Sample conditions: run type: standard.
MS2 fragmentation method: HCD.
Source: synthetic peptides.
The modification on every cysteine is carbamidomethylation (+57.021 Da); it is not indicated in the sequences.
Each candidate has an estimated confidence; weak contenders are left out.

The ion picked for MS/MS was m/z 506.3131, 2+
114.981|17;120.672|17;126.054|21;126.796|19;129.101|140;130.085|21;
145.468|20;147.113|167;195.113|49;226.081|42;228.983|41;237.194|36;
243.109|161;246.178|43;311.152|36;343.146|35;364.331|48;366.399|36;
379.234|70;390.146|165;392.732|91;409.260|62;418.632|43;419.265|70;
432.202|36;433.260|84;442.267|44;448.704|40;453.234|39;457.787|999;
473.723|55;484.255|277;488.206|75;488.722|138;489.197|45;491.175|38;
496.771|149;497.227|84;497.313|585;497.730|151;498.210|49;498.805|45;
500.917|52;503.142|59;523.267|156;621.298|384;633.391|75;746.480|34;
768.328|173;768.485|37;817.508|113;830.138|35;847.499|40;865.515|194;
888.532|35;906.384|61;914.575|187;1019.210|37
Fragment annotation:
457.787  y9++
497.313  p-H2O++
865.515  b9+
914.575  y9+
147.113  y1+
129.101  y1-H2O+
817.508  y8+
433.260  b9++
633.391  y6+
379.234  b4+
409.260  y8++
195.113  b2+
246.178  y2+
847.499  b9-H2O+
746.480  y7+
130.085  y1-NH3+
Shortlist:
1) PPALKATSVK (99%)
Cleavages seen: 6 of 9
Observed mass: 1010.612 Da
Residues the ladder does not order: K5-S8